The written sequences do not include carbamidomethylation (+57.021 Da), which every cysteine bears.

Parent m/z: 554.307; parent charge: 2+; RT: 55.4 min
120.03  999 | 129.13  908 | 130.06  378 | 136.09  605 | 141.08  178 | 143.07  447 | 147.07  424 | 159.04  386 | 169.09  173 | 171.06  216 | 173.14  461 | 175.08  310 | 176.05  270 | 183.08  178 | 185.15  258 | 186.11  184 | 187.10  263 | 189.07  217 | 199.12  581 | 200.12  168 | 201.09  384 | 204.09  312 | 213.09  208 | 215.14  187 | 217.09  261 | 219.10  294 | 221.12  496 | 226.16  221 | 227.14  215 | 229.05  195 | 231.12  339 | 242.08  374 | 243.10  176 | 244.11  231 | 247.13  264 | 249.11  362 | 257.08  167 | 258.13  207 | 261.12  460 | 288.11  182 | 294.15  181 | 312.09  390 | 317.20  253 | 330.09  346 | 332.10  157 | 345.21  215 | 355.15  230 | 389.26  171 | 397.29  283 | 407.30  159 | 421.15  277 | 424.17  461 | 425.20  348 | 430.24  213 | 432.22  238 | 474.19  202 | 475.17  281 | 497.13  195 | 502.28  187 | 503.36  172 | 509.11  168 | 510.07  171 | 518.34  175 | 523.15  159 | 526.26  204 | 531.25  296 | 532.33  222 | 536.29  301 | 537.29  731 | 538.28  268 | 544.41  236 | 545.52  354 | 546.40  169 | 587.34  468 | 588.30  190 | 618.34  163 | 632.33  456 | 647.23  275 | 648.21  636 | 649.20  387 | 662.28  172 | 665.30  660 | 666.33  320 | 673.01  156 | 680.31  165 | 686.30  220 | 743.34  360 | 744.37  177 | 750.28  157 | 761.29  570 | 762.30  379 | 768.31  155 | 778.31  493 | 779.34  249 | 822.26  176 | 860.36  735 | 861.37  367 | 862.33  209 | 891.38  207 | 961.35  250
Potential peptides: {"ESLIQLYNK": "99%"}
PTMs: none | Theoretical neutral mass: 1106.5972 Da | Intensity explained: 22% | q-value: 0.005 | Protein match: NADH dehydrogenase [ubiquinone] 1 alpha subcomplex subunit 5 (A0A913XGW8) | Location: 22-30 | Stretches of unproven order: E1-S2
Peak identities:
y4	537.29
y5	665.30
immonium Y	136.09
y6	778.31
y3	424.17
y2	261.12
y1	147.07
b3-H2O	312.09
precursor-H2O++	545.52
b3	330.09
y5 13C	666.33
y4 13C	538.28
b2	217.09
y6 13C	779.34
y2-NH3	244.11
a2	189.07
y7	891.38

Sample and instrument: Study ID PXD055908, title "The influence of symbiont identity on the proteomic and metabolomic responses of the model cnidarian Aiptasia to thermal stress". Biological source: Exaiptasia diaphana. Conditions of this sample: material: host tissue fraction (symbionts removed). Digestion enzyme: trypsin. Spectra were acquired by HCD fragmentation; the instrument was Orbitrap Fusion Lumos. Low-resolution MS/MS; allow 0.5 m/z on fragment masses.